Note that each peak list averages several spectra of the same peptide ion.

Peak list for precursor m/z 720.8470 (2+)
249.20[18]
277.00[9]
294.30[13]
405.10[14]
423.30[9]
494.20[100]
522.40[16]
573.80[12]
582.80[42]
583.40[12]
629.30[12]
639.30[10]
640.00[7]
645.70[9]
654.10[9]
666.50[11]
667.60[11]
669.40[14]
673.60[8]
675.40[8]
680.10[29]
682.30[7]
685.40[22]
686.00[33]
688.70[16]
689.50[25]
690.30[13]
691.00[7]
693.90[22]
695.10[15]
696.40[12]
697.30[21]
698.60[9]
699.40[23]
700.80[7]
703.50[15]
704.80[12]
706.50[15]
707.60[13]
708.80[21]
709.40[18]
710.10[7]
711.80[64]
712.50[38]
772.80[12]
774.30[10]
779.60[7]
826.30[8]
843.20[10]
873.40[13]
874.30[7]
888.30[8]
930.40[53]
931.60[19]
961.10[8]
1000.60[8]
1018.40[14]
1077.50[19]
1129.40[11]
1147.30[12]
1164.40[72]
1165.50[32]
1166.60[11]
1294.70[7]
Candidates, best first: {"YLSM[Oxidation]GFGFVEFK": "99%"}
Modified residues: oxidation on M4
Chemical formula: C70H97N13O18S
Protein's organism: Schizosaccharomyces pombe
Order not shown by the fragments: F6-G7
Fragment assignments:
| m/z | ion |
|---|---|
| 249.20 | a2 |
| 277.00 | b2 |
| 294.30 | y2 |
| 405.10 | y3-H2O |
| 423.30 | y3 |
| 522.40 | y4 |
| 582.80 | y10^2+ |
| 639.30 | y11^2+ |
| 669.40 | y5 |
| 697.30 | b6-H2O |
| 711.80 | p-H2O^2+ |
| 873.40 | y7 |
| 874.30 | y7 iso1 |
| 930.40 | y8 |
| 931.60 | y8 iso1 |
| 1018.40 | b9 |
| 1077.50 | y9 |
| 1129.40 | b10-H2O |
| 1164.40 | y10 |
| 1165.50 | y10 iso1 |
| 1294.70 | b11 |

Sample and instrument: This one is from Schizosaccharomyces pombe. MS2 fragmentation method: CID. The fragment scans are low resolution (about ±0.5 m/z).